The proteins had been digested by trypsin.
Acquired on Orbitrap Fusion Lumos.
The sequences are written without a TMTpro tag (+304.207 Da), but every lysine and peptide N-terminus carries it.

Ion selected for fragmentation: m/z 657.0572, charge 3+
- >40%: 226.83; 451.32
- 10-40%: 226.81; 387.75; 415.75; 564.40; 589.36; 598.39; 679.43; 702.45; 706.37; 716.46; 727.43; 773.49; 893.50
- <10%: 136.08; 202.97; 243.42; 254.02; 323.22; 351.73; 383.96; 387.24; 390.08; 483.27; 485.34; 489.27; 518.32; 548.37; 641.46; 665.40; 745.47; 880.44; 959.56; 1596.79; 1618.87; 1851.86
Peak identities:
451.32  y1
598.39  y2
727.43  y3
518.32  b3
589.36  b4
702.45  b5
773.49  b6
Peptide call: AAAAIAGELGLEFK (high, 99%)
Formula: C78[13C]14H151N17[15N]4O25
Monoisotopic mass: 1968.1541 Da
Precursor mass error: -2.2 ppm
Intensity explained: 29%
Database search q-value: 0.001